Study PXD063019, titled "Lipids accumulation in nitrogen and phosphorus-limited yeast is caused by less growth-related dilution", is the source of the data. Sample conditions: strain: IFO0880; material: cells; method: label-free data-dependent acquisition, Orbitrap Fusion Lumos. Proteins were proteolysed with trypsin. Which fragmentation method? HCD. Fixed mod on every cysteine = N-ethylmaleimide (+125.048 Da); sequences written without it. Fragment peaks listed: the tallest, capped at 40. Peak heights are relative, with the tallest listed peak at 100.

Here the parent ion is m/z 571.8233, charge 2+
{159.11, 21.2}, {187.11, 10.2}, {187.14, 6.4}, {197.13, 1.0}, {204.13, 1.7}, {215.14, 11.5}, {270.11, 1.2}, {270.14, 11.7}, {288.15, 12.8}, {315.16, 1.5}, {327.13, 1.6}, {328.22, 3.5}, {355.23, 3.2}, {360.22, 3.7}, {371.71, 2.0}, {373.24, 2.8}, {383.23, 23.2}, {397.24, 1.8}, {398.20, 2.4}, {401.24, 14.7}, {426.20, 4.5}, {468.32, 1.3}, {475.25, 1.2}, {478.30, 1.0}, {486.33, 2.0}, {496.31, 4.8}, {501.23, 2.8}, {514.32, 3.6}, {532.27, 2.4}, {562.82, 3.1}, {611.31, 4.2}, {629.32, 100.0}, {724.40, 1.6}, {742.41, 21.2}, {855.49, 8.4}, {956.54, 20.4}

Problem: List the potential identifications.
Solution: SVTLIPGDGVGK
Confidence: 0.99

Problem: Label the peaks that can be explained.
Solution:
* 204.13 = y2+
* 360.22 = y4+
* 475.25 = y5+
* 532.27 = y6+
* 629.32 = y7+
* 315.16 = y7++
* 742.41 = y8+
* 371.71 = y8++
* 855.49 = y9+
* 956.54 = y10+
* 187.11 = b2+
* 288.15 = b3+
* 401.24 = b4+
* 514.32 = b5+
* 611.31 = y7-H2O+
* 724.40 = y8-H2O+
* 270.14 = b3-H2O+
* 383.23 = b4-H2O+
* 496.31 = b5-H2O+
* 159.11 = a2+
* 373.24 = a4+
* 486.33 = a5+
* 562.82 = p-H2O++
* 187.14 = TL-CO internal
* 197.13 = TL-H2O internal
* 215.14 = TL internal
* 270.11 = PGD internal
* 327.13 = PGDG internal
* 328.22 = TLI internal
* 426.20 = PGDGV internal

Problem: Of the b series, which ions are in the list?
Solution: b2, b3, b4 and b5.

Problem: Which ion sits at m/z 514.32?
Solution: The identity of the m/z 514.32 peak is b5+: the first 5 residues (SVTLI), charge 1+.

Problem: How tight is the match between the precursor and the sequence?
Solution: We calculate m/z 571.8244, so the error is -2.0 ppm.

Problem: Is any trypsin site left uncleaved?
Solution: Missed cleavages: none.